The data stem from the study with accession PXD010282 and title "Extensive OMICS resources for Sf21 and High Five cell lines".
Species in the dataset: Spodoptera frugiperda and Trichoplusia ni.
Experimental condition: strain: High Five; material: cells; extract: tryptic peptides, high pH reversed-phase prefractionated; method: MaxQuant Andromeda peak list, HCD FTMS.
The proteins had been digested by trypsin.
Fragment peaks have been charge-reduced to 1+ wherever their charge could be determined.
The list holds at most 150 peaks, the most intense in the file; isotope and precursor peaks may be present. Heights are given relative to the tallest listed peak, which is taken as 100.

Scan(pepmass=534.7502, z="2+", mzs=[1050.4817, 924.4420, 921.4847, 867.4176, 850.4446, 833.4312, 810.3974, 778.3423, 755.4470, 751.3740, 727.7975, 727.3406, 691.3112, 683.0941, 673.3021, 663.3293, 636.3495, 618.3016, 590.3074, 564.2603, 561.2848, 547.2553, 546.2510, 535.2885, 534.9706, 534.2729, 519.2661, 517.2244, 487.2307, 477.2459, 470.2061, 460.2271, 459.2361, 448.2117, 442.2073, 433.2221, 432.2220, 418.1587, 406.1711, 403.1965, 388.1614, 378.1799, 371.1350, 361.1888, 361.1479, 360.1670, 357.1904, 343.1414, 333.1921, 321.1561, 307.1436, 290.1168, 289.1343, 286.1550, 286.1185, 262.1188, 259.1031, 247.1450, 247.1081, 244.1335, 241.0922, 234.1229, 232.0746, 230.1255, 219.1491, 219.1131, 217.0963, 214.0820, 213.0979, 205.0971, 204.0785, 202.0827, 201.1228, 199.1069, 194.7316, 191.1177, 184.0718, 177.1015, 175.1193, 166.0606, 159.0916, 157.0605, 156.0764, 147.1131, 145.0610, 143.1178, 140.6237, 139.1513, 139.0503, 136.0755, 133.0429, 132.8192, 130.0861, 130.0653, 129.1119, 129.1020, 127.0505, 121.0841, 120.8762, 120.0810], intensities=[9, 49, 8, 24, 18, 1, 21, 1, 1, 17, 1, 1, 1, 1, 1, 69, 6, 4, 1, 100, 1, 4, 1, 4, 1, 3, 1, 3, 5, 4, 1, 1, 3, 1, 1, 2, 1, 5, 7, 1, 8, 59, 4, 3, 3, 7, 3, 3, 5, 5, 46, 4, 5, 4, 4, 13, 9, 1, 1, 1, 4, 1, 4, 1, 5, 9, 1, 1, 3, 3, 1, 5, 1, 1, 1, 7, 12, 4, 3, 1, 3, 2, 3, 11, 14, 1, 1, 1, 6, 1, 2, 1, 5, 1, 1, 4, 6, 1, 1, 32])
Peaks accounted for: {"147.11": "y1", "307.14": "y2", "378.18": "y3", "564.26": "y4", "663.33": "y5", "810.40": "y6", "867.42": "y7", "924.44": "y8", "145.06": "b2", "202.08": "b3", "259.10": "b4", "406.17": "b5", "129.10": "y1-H2O", "130.09": "y1-NH3", "289.13": "y2-H2O", "290.12": "y2-NH3", "546.25": "y4-H2O", "127.05": "b2-H2O", "184.07": "b3-H2O", "241.09": "b4-H2O", "388.16": "b5-H2O", "487.23": "b6-H2O", "177.10": "int. GF-CO", "204.08": "int. AC[Carbamidomethyl]-CO", "205.10": "int. GF", "219.15": "int. FV-CO", "232.07": "int. AC[Carbamidomethyl]", "247.15": "int. FV", "262.12": "int. GGF", "286.16": "int. VW", "357.19": "int. VWA", "361.19": "int. GGFV", "433.22": "int. FVW", "517.22": "int. VWAC[Carbamidomethyl]", "120.08": "immonium F", "133.04": "immonium C(cam)", "159.09": "immonium W", "121.08": "immonium F iso1"}
Candidate: GSGGFVWAC[Carbamidomethyl]K (very high)
Modifications: carbamidomethylation on C9
Theoretical neutral mass: 1067.4859 Da
Matched intensity: 75%
Measured neutral mass: 1067.486 Da